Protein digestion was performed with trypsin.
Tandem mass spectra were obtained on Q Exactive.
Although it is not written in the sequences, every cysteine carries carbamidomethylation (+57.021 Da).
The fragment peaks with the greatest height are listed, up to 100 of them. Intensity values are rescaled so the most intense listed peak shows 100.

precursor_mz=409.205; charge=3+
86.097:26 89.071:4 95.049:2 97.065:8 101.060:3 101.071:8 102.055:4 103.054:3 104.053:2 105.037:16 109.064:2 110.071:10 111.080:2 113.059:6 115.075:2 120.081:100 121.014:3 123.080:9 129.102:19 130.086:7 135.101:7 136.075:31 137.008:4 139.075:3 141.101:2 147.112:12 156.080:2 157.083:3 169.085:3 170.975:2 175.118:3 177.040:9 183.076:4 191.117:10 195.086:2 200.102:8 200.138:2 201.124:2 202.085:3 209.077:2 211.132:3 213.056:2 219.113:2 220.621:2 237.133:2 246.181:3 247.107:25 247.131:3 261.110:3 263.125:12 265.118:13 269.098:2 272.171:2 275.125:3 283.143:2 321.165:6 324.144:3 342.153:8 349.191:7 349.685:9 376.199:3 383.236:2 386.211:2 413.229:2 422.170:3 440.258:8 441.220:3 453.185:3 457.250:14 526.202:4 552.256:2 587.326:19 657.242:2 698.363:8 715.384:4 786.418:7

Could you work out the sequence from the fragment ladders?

Taking the precursor at m/z 409.205 with its charge of 3+, we get a neutral mass of 1224.593 Da.

y ions: C-terminus first, starting mass water plus a proton (19.018):
y1 147.112: +128.094 = K
y2 246.181: +99.069 = V
y3 383.236: +137.055 = H
y4 440.258: +57.022 = G
y5 587.326: +147.068 = F
y6 715.384: +128.058 = Q
y7 786.418: +71.034 = A
Subtracting the last y ion from MH+: 439.18 = a gap that this step does not resolve

These singly charged ions give only part of the sequence: <gap 439.18>AQFGHVK.

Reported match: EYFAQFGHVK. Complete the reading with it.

Gap 439.18 -> EYF (439.174)
The peptide's calculated mass is 1224.593 Da.

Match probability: 99%
Annotated peaks: 147.112 [y1] | 246.181 [y2] | 383.236 [y3] | 440.258 [y4] | 587.326 [y5] | 715.384 [y6] | 786.418 [y7] | 129.102 [y1-H2O] | 130.086 [y1-NH3] | 698.363 [y6-NH3] | 349.685 [y6-NH3^2] | 422.170 [b3-H2O] | 102.055 [a1] | 265.118 [a2] | 191.117 [internal FA-CO] | 195.086 [internal GH] | 200.102 [internal AQ] | 219.113 [internal FA] | 237.133 [internal HV] | 342.153 [internal FGH] | 441.220 [internal FGHV] | 101.071 [immonium Q] | 110.071 [immonium H] | 120.081 [immonium F] | 136.075 [immonium Y]